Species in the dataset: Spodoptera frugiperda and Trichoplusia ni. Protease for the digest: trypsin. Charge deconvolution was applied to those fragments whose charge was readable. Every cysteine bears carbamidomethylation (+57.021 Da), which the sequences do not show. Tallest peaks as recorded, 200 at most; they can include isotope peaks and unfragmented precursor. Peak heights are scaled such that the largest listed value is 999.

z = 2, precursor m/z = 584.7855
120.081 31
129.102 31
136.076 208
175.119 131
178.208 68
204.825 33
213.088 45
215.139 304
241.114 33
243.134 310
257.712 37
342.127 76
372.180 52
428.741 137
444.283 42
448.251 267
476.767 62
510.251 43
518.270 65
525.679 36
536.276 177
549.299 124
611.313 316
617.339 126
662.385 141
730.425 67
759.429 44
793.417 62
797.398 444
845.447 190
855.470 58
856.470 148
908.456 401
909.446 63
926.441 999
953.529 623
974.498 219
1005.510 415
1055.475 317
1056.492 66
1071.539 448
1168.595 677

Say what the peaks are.
175.119 y1 | 448.251 y4 | 611.313 y5 | 797.398 y6 | 926.441 y7 | 1055.475 y8 | 243.134 b2 | 372.180 b3 | 215.139 a2 | 136.076 imm Y

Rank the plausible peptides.
IEEWYSSVR 99%

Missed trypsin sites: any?
None present.